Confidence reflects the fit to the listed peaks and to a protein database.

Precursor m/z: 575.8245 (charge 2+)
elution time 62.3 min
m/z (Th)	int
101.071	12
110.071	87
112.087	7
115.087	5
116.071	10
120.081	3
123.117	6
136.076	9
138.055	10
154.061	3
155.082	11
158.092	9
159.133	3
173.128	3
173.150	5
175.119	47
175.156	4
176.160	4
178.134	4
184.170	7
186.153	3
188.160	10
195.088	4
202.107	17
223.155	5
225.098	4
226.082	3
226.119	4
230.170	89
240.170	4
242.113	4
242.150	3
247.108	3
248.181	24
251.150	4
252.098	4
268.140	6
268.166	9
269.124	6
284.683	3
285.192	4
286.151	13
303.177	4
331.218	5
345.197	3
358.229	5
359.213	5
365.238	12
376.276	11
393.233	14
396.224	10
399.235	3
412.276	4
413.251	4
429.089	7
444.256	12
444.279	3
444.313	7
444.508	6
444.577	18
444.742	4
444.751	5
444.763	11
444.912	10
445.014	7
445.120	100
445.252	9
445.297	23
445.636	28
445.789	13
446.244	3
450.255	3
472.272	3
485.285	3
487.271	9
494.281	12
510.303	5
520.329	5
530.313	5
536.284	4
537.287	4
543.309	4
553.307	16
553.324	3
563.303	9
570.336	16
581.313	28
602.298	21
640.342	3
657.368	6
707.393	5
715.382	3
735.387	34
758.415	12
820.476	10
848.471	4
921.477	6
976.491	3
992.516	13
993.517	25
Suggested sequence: [TMT6plex]-YTSPGLQR, probability 99%
Molecular formula: C48[13C]4H84N13[15N]O15
Error: -0.1 ppm
Matched intensity: 36%
Cleavages seen: 6 of 7
Matched peaks:
imm(Q) 101.07
imm(R-NH3) 112.09
imm(Y) 136.08
y1-NH3 158.09
y1 175.12
cleaved tag 230.17
SPG internal 242.11
PGL internal 268.17
y2-NH3 286.15
y2 303.18
a1 365.24
b1 393.23
PGLQ internal 396.22
y3-NH3 399.24
b2 494.28
y5-NH3 553.31
b3-H2O 563.30
y5 570.34
b3 581.31
y6-NH3 640.34
y6 657.37
a5 707.39
b5 735.39
y7 758.42
a6 820.48
b6 848.47

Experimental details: This one is from Homo sapiens. Conditions of this sample: material: seminal plasma. Proteins were cut into peptides with trypsin. Note that the data were acquired on LTQ Orbitrap Velos with HCD fragmentation.